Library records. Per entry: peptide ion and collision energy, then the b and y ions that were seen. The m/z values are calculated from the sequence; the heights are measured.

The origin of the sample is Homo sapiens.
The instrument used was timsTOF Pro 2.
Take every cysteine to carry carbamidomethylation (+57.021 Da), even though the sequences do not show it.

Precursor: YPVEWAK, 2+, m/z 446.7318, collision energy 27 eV
360.192		49 = b3
404.229		28 = y3
489.234		29 = b4
533.272		73 = y4
632.340		71 = y5
675.314		27 = b5
729.393		100 = y6
746.351		6 = b6

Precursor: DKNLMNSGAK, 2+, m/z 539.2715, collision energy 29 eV
244.129		36 = b2
275.171		24 = y3
358.172		42 = b3
362.203		22 = y4
471.256		31 = b4
476.246		19 = y5
607.287		39 = y6
716.340		11 = b6
720.371		100 = y7
834.414		99 = y8
860.393		19 = b8
931.430		45 = b9

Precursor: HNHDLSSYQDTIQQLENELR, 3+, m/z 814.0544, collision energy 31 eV
515.270		7 = y8++
531.289		38 = y4
541.736		46 = b9++
571.812		100 = y9++
599.250		83 = b10++
617.279		7 = b5
649.773		35 = b11++
660.331		37 = y5
679.849		66 = y11++
704.311		59 = b6
706.315		44 = b12++
770.345		49 = b13++
773.415		46 = y6
791.343		31 = b7
834.374		29 = b14++
890.916		42 = b15++
901.474		37 = y7
954.406		15 = b8
955.437		46 = b16++
1026.498		65 = y17++
1029.532		34 = y8
1082.465		60 = b9
1142.616		14 = y9
1358.691		7 = y11
1411.624		16 = b12

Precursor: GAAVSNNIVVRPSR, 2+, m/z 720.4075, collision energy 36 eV
359.204		100 = y3
614.289		72 = b7
713.442		14 = y6
727.373		95 = b8
826.442		28 = b9
826.526		51 = y7
1054.612		26 = y9
1081.611		42 = b11
1141.644		32 = y10

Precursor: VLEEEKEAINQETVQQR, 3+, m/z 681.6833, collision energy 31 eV
213.160		57 = b2
303.178		32 = y2
342.202		39 = b3
380.701		40 = y6++
429.216		69 = b7++
431.236		96 = y3
444.730		72 = y7++
464.735		48 = b8++
471.245		69 = b4
501.752		53 = y8++
521.277		28 = b9++
530.305		72 = y4
558.294		19 = y9++
578.298		85 = b10++
600.288		34 = b5
631.352		76 = y5
642.328		61 = b11++
706.849		65 = b12++
722.381		44 = y12++
728.383		34 = b6
757.373		38 = b13++
760.395		85 = y6
786.902		43 = y13++
806.907		35 = b14++
851.424		38 = y14++
857.425		32 = b7
888.453		76 = y7
915.945		61 = y15++
928.462		100 = b8
972.487		43 = y16++
1002.496		49 = y8
1041.546		33 = b9
1115.580		24 = y9
1155.589		46 = b10
1186.617		6 = y10
1283.648		17 = b11
1315.660		6 = y11

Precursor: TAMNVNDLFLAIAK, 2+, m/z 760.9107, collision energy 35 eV
218.150		41 = y2
304.133		26 = b3
331.234		25 = y3
402.271		31 = y4
418.175		44 = b4
515.355		51 = y5
517.244		22 = b5
631.287		22 = b6
662.424		44 = y6
746.314		45 = b7
775.508		44 = y7
859.398		22 = b8
890.535		19 = y8
1004.578		100 = y9
1006.466		4 = b9
1103.646		37 = y10
1119.550		10 = b10
1190.587		10 = b11
1217.689		29 = y11
1303.672		9 = b12
1348.729		12 = y12

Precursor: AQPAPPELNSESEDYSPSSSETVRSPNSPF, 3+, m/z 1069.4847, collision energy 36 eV
263.139		56 = y2
561.267		49 = y5
648.299		94 = y6
746.357		100 = y14++
789.873		43 = y15++
804.400		35 = y7
804.425		52 = b8
1004.516		45 = y9
1036.956		29 = y19++
1101.477		25 = y20++
1134.543		46 = b11
1258.557		41 = y23++
1280.078		41 = b24++
1323.594		53 = b25++
1372.120		53 = b26++
1394.655		11 = y13
1420.131		52 = y26++
1472.658		51 = b28++
1491.707		11 = y14